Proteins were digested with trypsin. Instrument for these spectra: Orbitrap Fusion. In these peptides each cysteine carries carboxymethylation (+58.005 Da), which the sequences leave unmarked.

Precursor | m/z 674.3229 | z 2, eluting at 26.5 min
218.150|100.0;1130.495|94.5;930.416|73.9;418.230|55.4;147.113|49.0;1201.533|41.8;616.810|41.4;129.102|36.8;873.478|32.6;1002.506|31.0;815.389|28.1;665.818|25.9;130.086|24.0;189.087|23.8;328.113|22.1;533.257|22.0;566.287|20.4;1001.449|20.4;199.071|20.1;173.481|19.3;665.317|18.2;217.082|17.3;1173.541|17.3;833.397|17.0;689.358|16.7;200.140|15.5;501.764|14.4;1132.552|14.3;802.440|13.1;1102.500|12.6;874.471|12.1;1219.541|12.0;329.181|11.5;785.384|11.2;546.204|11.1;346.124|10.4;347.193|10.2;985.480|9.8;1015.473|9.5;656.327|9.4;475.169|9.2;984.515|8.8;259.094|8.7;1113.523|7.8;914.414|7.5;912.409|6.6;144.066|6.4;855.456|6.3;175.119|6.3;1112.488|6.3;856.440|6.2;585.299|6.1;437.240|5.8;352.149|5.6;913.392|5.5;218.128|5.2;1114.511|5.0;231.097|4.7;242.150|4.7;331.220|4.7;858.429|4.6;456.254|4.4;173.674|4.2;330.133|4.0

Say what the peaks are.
{"y(1) +K": 147.113, "y(2) +A": 218.150, "y(3) +E": 347.193, "y(4) +A": 418.230, "y(5) +D": 533.257, "y(6) +R": 689.358, "y(7) +L": 802.440, "y(8) +A": 873.478, "y(8)++": 437.240, "y(9)++ +E": 501.764, "y(10)++ +E": 566.287, "y(11)++ +T": 616.810, "b(2) +DT": 217.082, "b(3) +E": 346.124, "b(4) +E": 475.169, "b(5) +A": 546.204, "b(7) +LR": 815.389, "b(8) +D": 930.416, "b(9) +A": 1001.449, "b(10) +E": 1130.495, "b(11) +A": 1201.533, "y(1)-H2O": 129.102, "y(1)-NH3": 130.086, "y(2)-H2O": 200.140, "y(3)-H2O": 329.181, "y(9)-H2O": 984.515, "b(2)-H2O": 199.071, "b(3)-H2O": 328.113, "b(8)-H2O": 912.409, "b(8)-NH3": 913.392, "b(10)-H2O": 1112.488, "a(2)": 189.087, "a(10)": 1102.500, "a(11)": 1173.541, "precursor-H2O++": 665.317, "internal-TE": 231.097, "internal-EE": 259.094, "internal-ALRD": 456.254, "precursor-H2O++ isotope": 665.818}

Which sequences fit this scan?
DTEEALRDAEAK, probability 99%

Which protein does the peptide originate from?
Paramyosin (MEDL_24660, A0A8S3RM96), residues 472 to 483.

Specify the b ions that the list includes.
b2, b3, b4, b5, b7, b8, b9, b10 and b11.

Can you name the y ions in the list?
y1, y2, y3, y4, y5, y6, y7, y8, y9, y10 and y11.